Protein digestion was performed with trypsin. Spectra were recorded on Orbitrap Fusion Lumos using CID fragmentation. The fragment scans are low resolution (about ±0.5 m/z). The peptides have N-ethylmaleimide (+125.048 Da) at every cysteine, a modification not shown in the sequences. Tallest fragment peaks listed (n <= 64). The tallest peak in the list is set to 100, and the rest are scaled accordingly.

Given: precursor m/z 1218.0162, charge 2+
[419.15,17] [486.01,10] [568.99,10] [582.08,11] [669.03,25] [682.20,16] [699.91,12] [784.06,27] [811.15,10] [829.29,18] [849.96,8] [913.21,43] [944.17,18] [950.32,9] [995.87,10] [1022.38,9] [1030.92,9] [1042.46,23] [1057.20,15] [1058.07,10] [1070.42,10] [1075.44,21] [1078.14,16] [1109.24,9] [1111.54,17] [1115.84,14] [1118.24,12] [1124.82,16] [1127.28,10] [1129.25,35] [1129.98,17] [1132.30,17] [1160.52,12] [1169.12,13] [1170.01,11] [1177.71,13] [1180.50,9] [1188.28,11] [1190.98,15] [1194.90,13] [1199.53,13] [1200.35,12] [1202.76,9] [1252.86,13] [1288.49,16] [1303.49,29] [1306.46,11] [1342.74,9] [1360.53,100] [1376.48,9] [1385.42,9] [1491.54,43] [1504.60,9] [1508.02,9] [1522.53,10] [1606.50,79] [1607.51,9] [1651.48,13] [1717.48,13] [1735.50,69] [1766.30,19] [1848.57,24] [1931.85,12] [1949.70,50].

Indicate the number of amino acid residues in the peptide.
Number of residues: 21.

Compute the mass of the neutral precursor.
Neutral mass = 2 × (m/z − 1.00728) = 2434.018 Da.

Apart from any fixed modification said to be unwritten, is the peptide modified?
No, there is none to report.

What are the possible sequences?
DQEITLEDMGSSSEEDSYIMR (prob. 99%)

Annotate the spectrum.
{"y_12": 1360.53, "y_14": 1606.50, "y_15": 1735.50, "y_17": 1949.70, "y_7": 913.21, "y_13": 1491.54, "y_9": 1129.25, "y_11": 1303.49, "y_6": 784.06, "y_5": 669.03, "y_16": 1848.57, "y_8": 1042.46, "b_9": 1075.44, "b_8": 944.17, "b_7": 829.29, "y_3": 419.15, "b_10": 1132.30, "b_6-H2O": 682.20, "b_12-H2O": 1288.49, "b_9-H2O": 1057.20, "b_15": 1651.48, "y_15-H2O": 1717.48, "y_20++": 1160.52, "y_4": 582.08, "b_12": 1306.46, "b_14": 1522.53, "b_4": 486.01, "b_9-H2O iso1": 1058.07, "b_5-H2O": 568.99, "b_7-H2O": 811.15, "y_14 iso1": 1607.51, "b_13-NH3": 1376.48, "b_14-H2O": 1504.60}

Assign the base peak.
m/z 1360.53 is due to y_12, that is, the last 12 residues (GSSSEEDSYIMR), charge 1+.